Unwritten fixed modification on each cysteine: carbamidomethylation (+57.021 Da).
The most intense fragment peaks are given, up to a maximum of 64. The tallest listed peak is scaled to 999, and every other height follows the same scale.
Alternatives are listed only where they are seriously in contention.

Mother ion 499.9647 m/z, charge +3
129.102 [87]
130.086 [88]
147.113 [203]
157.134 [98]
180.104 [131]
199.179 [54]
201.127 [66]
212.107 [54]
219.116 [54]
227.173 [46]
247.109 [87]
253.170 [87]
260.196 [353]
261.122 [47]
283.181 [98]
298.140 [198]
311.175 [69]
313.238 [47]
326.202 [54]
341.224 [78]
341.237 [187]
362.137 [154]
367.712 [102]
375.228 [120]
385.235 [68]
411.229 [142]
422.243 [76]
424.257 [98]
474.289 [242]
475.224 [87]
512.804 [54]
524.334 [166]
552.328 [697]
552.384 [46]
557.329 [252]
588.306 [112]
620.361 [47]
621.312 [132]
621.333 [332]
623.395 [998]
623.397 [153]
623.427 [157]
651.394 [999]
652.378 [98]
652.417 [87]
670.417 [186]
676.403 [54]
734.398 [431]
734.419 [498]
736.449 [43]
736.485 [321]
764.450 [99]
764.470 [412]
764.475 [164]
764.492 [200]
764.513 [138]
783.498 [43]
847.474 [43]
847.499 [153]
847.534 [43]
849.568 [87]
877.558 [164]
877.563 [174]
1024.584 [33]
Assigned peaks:
147.11: y1 +K
260.20: y2 +I
375.23: y3 +D
474.29: y4 +V
621.33: y5 +M[+15.9949]
734.42: y6 +L
367.71: y6 2+
847.50: y7 +L
424.26: y7 2+
341.22: b3 +ALR
552.33: b6 +PGG
651.39: b7 +V
326.20: b7 2+
764.48: b8 +L
877.56: b9 +L
1024.58: b10 +M[+15.9949]
512.80: b10 2+
676.40: b13 2+ +VDI
129.10: y1-H2O
130.09: y1-NH3
557.33: y5-CH4SO
670.42: y6-CH4SO
783.50: y7-CH4SO
157.13: a2
313.24: a3
524.33: a6
623.40: a7
736.49: a8
849.57: a9
219.12: int M[+15.9949]V-CO
247.11: int M[+15.9949]V
311.18: int PGGV
362.14: int M[+15.9949]VD
475.22: int LM[+15.9949]VD
Possible peptides:
1. ALRPGGVLLM[+15.9949]VDIK, 99%
Elemental formula: C67H120N18O18S
Calculated monoisotopic mass: 1496.8749 Da
Precursor error: -1.7 ppm
Share of listed intensity explained: 59%
Residues the ladder does not order: A1-R3, P4-G6

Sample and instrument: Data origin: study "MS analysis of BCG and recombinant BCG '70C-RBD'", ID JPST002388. The sample: organism: Mycobacterium bovis BCG; medium: Sauton medium; extract: SDS-PAGE gel band, in-gel trypsin digest. Digestion was done with trypsin. Spectrometer: TripleTOF 5600.